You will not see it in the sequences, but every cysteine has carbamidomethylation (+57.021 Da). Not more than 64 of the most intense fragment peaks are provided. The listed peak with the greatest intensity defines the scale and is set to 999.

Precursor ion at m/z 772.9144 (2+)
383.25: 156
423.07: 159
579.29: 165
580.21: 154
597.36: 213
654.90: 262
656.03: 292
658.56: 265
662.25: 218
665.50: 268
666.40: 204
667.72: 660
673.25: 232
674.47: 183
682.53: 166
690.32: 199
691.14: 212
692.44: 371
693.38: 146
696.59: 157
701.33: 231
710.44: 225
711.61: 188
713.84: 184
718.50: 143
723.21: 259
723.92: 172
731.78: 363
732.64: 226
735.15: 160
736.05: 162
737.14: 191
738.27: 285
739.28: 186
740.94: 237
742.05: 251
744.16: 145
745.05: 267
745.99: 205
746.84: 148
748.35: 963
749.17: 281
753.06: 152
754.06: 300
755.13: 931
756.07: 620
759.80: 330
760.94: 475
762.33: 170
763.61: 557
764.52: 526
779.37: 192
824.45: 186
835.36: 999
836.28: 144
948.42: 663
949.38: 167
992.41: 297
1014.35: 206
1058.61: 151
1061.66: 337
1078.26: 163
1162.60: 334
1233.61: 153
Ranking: {"PTLATILSPEVM[+15.9949]EK": "secure"}
Formula: C68H117N15O23S; Explained intensity: 34%; Backbone bonds with an ion: 7 of 13; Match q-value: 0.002; Neutral mass: 1543.814 Da; Residues the ladder does not order: P1-L3, P9-V11, M12-K14
Peak assignments: {"b4": 383.25, "y3": 423.07, "b6-H2O": 579.29, "b6": 597.36, "b7-H2O": 692.44, "b7-H2O M+1": 693.38, "b7": 710.44, "y6": 748.35, "y6 M+1": 749.17, "prec-H2O^2+": 763.61, "b8-H2O": 779.37, "y7": 835.36, "y7 M+1": 836.28, "y8": 948.42, "y8 M+1": 949.38, "y9": 1061.66, "y10": 1162.60, "y11": 1233.61}

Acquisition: The peptides result from digestion with trypsin. Precursor fragmentation: CID. Expect fragment mass errors of up to 0.5 m/z.